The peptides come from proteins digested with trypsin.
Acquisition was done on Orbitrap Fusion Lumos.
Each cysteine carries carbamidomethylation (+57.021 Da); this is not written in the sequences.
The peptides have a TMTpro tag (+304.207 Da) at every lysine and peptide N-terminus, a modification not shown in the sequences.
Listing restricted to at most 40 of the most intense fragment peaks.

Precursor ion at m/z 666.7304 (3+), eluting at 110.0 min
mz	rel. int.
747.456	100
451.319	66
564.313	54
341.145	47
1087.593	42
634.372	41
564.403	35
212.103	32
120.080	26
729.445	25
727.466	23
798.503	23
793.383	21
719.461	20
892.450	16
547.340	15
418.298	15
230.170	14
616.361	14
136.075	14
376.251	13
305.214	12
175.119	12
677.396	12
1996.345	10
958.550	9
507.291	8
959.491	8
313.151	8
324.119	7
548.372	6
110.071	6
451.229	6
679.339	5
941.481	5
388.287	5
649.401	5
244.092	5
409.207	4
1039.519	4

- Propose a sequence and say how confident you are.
  LESLPNEIAYLK
Assignment confidence: 99%

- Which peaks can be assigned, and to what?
  136.08 [imm(Y)]; 212.10 [int. PN]; 244.09 [int. NE]; 305.21 [cleaved tag]; 341.15 [int. PNE]; 418.30 [b1]; 451.32 [y1]; 547.34 [b2]; 564.40 [y2]; 616.36 [b3-H2O]; 634.37 [b3]; 719.46 [a4]; 727.47 [y3]; 729.45 [b4-H2O]; 747.46 [b4]; 798.50 [y4]; 958.55 [b6]; 1087.59 [b7]

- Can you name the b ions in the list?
  b1, b2, b3, b4, b6 and b7.

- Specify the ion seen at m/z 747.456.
  It is b4 at m/z 747.456: the first 4 residues (LESL), charge 1+.

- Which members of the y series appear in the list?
  y1, y2, y3 and y4.